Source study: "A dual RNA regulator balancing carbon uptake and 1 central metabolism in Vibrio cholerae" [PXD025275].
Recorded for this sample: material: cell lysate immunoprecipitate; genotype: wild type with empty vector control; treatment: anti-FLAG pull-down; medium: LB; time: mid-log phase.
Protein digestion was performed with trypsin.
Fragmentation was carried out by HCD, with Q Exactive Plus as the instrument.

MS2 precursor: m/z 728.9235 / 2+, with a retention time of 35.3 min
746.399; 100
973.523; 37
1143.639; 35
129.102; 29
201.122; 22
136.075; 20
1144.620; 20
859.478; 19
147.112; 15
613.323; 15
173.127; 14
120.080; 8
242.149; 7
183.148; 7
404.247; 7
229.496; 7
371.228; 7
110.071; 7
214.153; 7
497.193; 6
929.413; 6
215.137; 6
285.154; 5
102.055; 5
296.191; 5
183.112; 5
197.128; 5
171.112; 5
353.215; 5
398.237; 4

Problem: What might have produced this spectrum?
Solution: VTIGLNLPSSALGSK
Estimated probability: 0.99

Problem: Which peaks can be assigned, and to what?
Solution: 147.112 -> y1+, 404.247 -> y4+, 746.399 -> y8+, 859.478 -> y9+, 973.523 -> y10+, 1143.639 -> y12+, 201.122 -> b2+, 371.228 -> b4+, 129.102 -> y1-H2O+, 183.112 -> b2-H2O+, 296.191 -> b3-H2O+, 353.215 -> b4-H2O+, 173.127 -> a2+, 171.112 -> int. IG, 197.128 -> int. TI-H2O, 215.137 -> int. TI, 242.149 -> int. ALG, 285.154 -> int. GLN, 398.237 -> int. IGLN

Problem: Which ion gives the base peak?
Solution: The ion y8+ accounts for m/z 746.399: the last 8 residues (PSSALGSK), charge 1+.